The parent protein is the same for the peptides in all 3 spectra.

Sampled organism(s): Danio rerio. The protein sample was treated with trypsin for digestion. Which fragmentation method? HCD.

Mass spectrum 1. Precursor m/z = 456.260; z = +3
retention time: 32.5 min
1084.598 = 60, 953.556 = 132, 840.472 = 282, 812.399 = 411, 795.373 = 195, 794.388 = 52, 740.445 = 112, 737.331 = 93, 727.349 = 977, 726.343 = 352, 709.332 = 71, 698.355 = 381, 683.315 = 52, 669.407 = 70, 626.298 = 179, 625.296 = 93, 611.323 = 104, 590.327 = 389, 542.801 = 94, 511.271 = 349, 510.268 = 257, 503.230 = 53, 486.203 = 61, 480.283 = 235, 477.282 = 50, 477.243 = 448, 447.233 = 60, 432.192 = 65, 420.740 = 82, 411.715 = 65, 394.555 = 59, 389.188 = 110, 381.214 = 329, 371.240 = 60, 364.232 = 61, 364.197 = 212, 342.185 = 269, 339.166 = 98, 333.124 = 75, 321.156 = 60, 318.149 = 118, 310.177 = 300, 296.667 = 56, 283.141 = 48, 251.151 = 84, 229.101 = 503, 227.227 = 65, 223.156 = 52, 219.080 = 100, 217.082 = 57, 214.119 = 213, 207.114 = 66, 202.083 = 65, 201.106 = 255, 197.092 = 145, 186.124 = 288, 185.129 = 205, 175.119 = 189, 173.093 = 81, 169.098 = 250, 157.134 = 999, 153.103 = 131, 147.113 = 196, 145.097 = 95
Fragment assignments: {"175.119": "y1 +R", "477.243": "y5", "590.327": "y6 +L", "364.197": "y7^2 +H", "840.472": "y8 +I", "420.740": "y8^2", "953.556": "y9 +I", "477.282": "y9^2", "1084.598": "y10 +M", "542.801": "y10^2", "394.555": "y11^3 +P", "186.124": "b2 +GK", "169.098": "b2-NH3", "342.185": "internal-PMI", "364.232": "internal-IIH"}
Rank 1: GKPMIIHLGGTSR - 0.99

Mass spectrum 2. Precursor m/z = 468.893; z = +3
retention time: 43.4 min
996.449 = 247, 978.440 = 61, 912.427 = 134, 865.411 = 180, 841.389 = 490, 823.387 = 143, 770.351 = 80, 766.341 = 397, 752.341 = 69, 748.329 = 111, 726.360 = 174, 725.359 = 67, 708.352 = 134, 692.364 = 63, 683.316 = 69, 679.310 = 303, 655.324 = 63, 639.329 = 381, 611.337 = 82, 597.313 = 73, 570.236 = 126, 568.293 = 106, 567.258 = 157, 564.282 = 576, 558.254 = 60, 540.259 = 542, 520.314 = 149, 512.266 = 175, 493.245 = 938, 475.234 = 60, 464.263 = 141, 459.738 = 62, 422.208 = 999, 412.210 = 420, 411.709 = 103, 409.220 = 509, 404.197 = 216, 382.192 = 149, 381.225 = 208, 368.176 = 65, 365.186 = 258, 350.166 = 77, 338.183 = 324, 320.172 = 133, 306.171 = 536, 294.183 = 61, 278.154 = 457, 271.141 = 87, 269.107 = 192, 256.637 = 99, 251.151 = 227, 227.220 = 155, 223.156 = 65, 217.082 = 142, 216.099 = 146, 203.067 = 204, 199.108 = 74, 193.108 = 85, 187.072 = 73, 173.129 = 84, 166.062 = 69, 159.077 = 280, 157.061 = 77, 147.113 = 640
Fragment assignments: {"147.113": "y1 +K", "278.154": "y2 +M", "365.186": "y3 +S", "422.208": "y4 +G", "493.245": "y5 +A", "564.282": "y6 +A", "679.310": "y7 +D", "766.341": "y8 +S", "865.411": "y9 +V", "996.449": "y10 +M", "567.258": "y11^2 +H", "159.077": "b2 +AS", "409.220": "b4 +LH", "540.259": "b5 +M", "639.329": "b6 +V", "320.172": "b6^2", "726.360": "b7 +S", "841.389": "b8 +D", "912.427": "b9 +A", "404.197": "y4-H2O", "475.234": "y5-H2O", "748.329": "y8-H2O", "978.440": "y10-H2O", "558.254": "y11-H2O^2", "708.352": "b7-H2O", "381.225": "a4", "512.266": "a5", "611.337": "a6", "187.072": "internal-DA", "203.067": "internal-SD", "216.099": "internal-AGS", "223.156": "internal-LH-CO", "251.151": "internal-LH", "269.107": "internal-HM", "338.183": "internal-SLH", "368.176": "internal-HMV", "382.192": "internal-LHM"}
Rank 1: ASLHMVSDAAGSMK - 0.99

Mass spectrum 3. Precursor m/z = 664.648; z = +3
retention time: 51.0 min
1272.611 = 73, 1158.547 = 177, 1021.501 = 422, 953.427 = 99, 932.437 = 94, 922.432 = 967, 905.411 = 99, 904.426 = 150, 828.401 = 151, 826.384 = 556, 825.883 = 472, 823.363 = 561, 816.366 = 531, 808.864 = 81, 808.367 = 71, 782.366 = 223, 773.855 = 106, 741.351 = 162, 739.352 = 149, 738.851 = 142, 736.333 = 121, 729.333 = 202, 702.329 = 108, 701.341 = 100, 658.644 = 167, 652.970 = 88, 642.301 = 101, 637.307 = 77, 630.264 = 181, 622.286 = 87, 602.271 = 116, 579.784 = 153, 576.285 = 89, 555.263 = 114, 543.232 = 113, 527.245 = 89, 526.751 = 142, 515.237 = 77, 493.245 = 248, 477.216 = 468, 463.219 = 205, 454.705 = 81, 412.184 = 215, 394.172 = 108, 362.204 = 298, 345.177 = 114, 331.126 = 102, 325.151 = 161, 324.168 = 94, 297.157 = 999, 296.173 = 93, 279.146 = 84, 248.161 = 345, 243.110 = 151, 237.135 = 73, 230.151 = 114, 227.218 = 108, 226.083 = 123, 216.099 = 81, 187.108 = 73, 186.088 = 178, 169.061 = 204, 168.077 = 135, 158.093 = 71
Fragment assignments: {"248.161": "y2 +TK", "362.204": "y3 +N", "493.245": "y4 +M", "622.286": "y5 +E", "736.333": "y6 +N", "823.363": "y7 +S", "412.184": "y7^2", "922.432": "y8 +V", "1021.501": "y9 +V", "579.784": "y10^2 +H", "1272.611": "y11 +N", "738.851": "y13^2 +GF", "782.366": "y14^2 +S", "825.883": "y15^2 +S", "932.437": "y18^2 +GGV", "186.088": "b2 +QG", "243.110": "b3 +G", "230.151": "y2-H2O", "345.177": "y3-NH3", "904.426": "y8-H2O", "905.411": "y8-NH3", "701.341": "y12-H2O^2", "773.855": "y14-NH3^2", "168.077": "b2-H2O", "169.061": "b2-NH3", "226.083": "b3-NH3", "324.168": "b4-H2O", "325.151": "b4-NH3", "816.366": "b9-H2O", "953.427": "b10-H2O", "477.216": "b10-H2O^2", "526.751": "b11-H2O^2", "527.245": "b11-NH3^2", "576.285": "b12-H2O^2", "741.351": "b15-H2O^2", "158.093": "a2", "658.644": "p-H2O^3", "187.108": "internal-VS", "216.099": "internal-NT", "237.135": "internal-HV", "331.126": "internal-SNE", "739.352": "y13^2 iso1", "826.384": "y15^2 iso1"}
Rank 1: QGGVSSGFNHVVSNEMNTK - 0.99

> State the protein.
Macrophage-capping protein (scinla, A0JMJ1).

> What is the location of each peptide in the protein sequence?
QGGVSSGFNHVVSNEMNTK (113-131), ASLHMVSDAAGSMK (242-255), GKPMIIHLGGTSR (485-497).

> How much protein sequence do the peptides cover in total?
6% (46 of 720 residues).